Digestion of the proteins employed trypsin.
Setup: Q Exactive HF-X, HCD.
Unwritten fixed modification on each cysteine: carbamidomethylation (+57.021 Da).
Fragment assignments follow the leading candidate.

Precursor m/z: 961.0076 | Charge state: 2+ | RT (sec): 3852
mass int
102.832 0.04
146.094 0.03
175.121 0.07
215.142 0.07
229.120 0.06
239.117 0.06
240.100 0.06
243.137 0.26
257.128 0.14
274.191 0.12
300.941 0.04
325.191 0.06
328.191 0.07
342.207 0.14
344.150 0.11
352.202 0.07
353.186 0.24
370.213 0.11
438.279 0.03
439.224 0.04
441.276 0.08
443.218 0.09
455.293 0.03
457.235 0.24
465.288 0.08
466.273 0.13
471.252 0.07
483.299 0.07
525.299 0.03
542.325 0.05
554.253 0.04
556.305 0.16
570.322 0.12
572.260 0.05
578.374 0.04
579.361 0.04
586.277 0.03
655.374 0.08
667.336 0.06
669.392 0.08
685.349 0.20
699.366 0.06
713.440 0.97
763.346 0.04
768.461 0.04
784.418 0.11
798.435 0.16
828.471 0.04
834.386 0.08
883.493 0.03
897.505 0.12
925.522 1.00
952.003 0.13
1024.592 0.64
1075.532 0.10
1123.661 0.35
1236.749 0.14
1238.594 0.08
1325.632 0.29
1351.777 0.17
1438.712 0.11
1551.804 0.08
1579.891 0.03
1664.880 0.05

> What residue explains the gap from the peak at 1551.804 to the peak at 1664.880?
The spacing comes out at 113.076. That corresponds to leucine or isoleucine (L/I), residue mass 113.084.

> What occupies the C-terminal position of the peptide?
Arginine, symbol R.

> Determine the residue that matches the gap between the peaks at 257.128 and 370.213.
The spacing of 113.085 matches leucine or isoleucine (L/I), whose residue mass is 113.084.

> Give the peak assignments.
175.121 (y1) | 239.117 (b2-H2O) | 240.100 (b2-NH3) | 257.128 (b2) | 274.191 (y2) | 352.202 (b3-H2O) | 353.186 (b3-NH3) | 370.213 (b3) | 465.288 (b4-H2O) | 466.273 (b4-NH3) | 483.299 (b4) | 578.374 (b5-H2O) | 579.361 (b5-NH3) | 763.346 (y6) | 828.471 (b7-H2O) | 834.386 (y7) | 952.003 (precursor-H2O++) | 1075.532 (y9) | 1238.594 (y10) | 1325.632 (y11) | 1438.712 (y12) | 1551.804 (y13) | 1664.880 (y14)

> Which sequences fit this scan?
* QQILISYLQAMENDVR - 0.99
Apparently also in the isolation window: LEVDLDLVVPDPNLTLR (2+, m/z 961.05): 243.137 (b2) | 342.207 (b3) | 457.235 (b4) | 570.322 (b5) | 685.349 (b6) | 713.440 (y6) | 798.435 (b7) | 897.505 (b8) | 925.522 (y8) | 1024.592 (y9) | 1123.661 (y10) | 1236.749 (y11) | 1351.777 (y12) | 1579.891 (y14)